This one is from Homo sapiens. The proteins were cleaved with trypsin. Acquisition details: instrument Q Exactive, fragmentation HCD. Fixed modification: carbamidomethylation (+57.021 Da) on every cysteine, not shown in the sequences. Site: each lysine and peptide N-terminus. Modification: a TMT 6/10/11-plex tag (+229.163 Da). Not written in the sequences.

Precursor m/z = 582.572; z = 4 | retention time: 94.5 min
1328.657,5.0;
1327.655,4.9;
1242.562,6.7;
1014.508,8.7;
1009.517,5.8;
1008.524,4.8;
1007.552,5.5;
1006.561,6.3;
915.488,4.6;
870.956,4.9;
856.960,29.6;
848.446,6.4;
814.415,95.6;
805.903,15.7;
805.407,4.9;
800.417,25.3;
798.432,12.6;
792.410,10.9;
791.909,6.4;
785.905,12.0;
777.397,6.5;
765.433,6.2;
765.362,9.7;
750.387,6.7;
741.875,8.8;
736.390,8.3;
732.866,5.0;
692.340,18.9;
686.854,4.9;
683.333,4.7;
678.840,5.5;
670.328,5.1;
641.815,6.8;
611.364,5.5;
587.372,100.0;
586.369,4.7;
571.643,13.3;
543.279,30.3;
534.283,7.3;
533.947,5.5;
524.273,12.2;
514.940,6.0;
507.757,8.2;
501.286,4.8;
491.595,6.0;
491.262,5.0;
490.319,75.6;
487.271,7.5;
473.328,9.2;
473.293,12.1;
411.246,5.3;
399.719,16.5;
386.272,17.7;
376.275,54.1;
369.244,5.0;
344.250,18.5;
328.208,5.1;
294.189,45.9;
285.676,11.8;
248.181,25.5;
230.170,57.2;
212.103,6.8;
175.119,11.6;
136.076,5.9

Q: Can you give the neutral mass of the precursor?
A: 2326.259 Da. Working: subtract the proton mass 1.00728 from the m/z, then multiply by 4.

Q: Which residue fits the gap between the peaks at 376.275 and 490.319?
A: Difference 114.044, in line with asparagine (N) (residue mass 114.043).

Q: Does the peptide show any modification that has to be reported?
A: No, nothing to report.

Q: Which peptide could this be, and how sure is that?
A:
1. RPAEDTDRETVAGIPNK (99%)

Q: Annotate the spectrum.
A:
376.275 y1 +K
490.319 y2 +N
587.372 y3 +P
294.189 y3^2
765.433 y12^2
386.272 b1 +R
798.432 b5
399.719 b5^2
1014.508 b7 +TD
507.757 b7^2
750.387 b11^2
785.905 b12^2 +A
524.273 b12^3
814.415 b13^2 +G
543.279 b13^3
870.956 b14^2 +I
473.293 y2-17
285.676 y3-17^2
641.815 b9-17^2
692.340 b10-17^2
741.875 b11-17^2
777.397 b12-17^2
805.407 b13-18^2
805.903 b13-17^2
212.103 internal PN
230.170 intact tag

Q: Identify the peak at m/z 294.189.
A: mz=294.189; ion=y3^2; description=the last 3 residues (PNK), charge 2+

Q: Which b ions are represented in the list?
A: b1, b5, b7, b11, b12, b13 and b14.